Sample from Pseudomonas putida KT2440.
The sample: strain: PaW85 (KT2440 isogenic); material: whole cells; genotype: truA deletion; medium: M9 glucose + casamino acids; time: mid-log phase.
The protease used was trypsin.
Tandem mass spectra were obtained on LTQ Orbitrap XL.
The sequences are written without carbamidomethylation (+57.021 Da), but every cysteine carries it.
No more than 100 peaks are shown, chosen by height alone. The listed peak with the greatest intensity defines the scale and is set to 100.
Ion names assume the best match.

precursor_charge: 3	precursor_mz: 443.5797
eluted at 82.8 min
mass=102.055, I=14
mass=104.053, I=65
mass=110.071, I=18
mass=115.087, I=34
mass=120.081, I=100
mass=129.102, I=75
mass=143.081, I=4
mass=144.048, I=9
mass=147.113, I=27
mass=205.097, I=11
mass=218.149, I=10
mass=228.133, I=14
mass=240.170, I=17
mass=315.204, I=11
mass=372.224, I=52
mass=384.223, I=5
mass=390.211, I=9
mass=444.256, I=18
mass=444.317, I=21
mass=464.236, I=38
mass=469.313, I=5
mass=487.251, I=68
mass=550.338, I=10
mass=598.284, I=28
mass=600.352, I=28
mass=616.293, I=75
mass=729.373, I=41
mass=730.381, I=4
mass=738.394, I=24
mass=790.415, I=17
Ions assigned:
* 102.055 = imm E
* 104.053 = imm M
* 129.102 = y1-H2O
* 147.113 = y1
* 218.149 = y2
* 228.133 = internal AGV
* 315.204 = y3
* 372.224 = y4
* 469.313 = b5
* 487.251 = y5
* 598.284 = y6-H2O
* 600.352 = b6
* 616.293 = y6
* 729.373 = y7
* 730.381 = y7 13C
Rank 1: LKAGVMLEDGPAK
Assignment confidence: high, 99%
Also possible: n/a
Monoisotopic mass: 1327.7170 Da
Precursor mass error: +0.2 ppm
Matched intensity: 61%
Bonds covered: 8 of 12
Source protein: Pseudouridine synthase (rluB, A0A140FWP7)
Protein positions: 168-180
Organism: Pseudomonas putida
Neutral mass: 1327.717 Da
Residues the ladder does not order: L1-V5